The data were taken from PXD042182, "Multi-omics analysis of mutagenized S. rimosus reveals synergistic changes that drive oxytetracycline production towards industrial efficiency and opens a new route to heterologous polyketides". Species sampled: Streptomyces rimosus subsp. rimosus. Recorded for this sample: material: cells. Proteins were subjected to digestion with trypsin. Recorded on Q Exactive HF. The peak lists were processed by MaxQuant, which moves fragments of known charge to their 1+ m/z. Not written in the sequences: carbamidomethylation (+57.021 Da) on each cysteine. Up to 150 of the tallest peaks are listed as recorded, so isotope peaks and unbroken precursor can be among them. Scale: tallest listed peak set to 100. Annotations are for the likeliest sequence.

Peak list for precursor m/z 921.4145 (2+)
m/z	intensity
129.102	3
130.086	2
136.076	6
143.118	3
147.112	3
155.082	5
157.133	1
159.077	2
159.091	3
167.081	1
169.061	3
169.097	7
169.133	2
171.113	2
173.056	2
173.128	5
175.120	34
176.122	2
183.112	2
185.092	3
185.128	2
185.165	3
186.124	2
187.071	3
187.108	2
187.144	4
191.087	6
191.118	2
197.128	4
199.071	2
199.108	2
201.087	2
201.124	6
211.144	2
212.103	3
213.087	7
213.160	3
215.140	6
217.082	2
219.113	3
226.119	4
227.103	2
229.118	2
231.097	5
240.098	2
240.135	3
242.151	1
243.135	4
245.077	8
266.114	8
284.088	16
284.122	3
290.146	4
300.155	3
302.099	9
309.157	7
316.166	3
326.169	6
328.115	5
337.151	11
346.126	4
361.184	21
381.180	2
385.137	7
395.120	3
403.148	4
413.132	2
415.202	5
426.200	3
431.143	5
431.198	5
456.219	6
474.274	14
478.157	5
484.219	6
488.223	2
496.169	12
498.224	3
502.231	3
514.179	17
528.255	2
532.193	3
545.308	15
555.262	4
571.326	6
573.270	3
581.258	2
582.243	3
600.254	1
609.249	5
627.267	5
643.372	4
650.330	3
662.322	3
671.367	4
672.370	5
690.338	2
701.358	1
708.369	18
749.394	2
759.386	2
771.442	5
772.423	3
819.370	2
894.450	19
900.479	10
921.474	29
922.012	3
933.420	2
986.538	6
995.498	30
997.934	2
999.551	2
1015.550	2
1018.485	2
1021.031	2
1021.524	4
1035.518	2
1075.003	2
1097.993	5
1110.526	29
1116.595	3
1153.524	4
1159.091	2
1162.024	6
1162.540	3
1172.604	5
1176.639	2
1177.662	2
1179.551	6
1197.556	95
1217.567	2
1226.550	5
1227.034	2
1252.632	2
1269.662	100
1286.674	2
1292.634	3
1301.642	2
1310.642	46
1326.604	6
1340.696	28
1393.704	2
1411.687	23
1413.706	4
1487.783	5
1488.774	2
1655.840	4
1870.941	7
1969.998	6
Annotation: 175.120 is y1; 290.146 is y2; 361.184 is y3; 545.308 is y5; 708.369 is y6; 894.450 is y7; 995.498 is y8; 1110.526 is y9; 1197.556 is y10; 1310.642 is y11; 1411.687 is y12; 187.071 is b2; 302.099 is b3; 431.143 is b4; 532.193 is b5; 1179.551 is y10-18; 1292.634 is y11-18; 169.061 is b2-18; 284.088 is b3-18; 413.132 is b4-18; 514.179 is b5-18; 627.267 is b6-18; 159.077 is a2; 403.148 is a4; 157.133 is int. AI-28; 173.056 is int. GD; 173.128 is int. LS-28; 183.112 is int. LS-18; 185.128 is int. AI; 187.144 is int. TL-28; 197.128 is int. TL-18; 199.071 is int. DT-18; 201.124 is int. LS; 213.087 is int. ET-18; 215.140 is int. TL; 217.082 is int. DT; 231.097 is int. ET; 245.077 is int. DE; 300.155 is int. IAD; 328.115 is int. DET-18; 346.126 is int. DET; 136.076 is immonium Y; 159.091 is immonium W; 176.122 is y1 13C
Suggested sequence: EGDETLSDTWYAIADR (99%)
Chemical formula: C79H116N20O31 | Monoisotopic mass: 1840.8115 Da | Precursor error: +1.6 ppm | Intensity explained: 48% | Observed mass: 1840.814 Da | Order not fixed by the main ion series: E1-G2, A12-I13